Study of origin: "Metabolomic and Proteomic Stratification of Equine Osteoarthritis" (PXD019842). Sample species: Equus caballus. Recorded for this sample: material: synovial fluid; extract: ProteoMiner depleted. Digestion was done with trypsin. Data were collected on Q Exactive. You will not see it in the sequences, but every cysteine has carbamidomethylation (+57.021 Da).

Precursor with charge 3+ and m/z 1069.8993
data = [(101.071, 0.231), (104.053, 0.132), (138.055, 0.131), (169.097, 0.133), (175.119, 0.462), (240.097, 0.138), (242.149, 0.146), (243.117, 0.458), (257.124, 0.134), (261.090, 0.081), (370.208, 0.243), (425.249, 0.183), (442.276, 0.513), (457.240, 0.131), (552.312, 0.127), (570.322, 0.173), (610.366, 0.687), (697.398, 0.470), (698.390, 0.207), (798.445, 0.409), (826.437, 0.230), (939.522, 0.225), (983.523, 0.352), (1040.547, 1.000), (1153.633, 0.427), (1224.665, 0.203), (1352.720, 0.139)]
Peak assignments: 175.119 [y1], 442.276 [y4], 610.366 [y6], 697.398 [y7], 798.445 [y8], 983.523 [y10], 1040.547 [y11], 1153.633 [y12], 1224.665 [y13], 1352.720 [y14], 457.240 [b5], 570.322 [b6], 826.437 [b8], 939.522 [b9], 425.249 [y4-NH3], 552.312 [b6-H2O], 169.097 [PA internal], 242.149 [QL internal], 257.124 [QQ internal], 261.090 [ME internal], 370.208 [QLQ internal], 101.071 [imm. Q], 104.053 [imm. M]
Peptide: VTGAQLQQIQASLLGSMEQALGGQTSPAPAVR
P(correct): 0.90
PTMs: none
Elemental formula: C136H231N41O46S
Share of listed intensity explained: 88%
Order not shown by the fragments: V1-Q5, Q10-E18, G23-Q24, P27-A28, P29-V31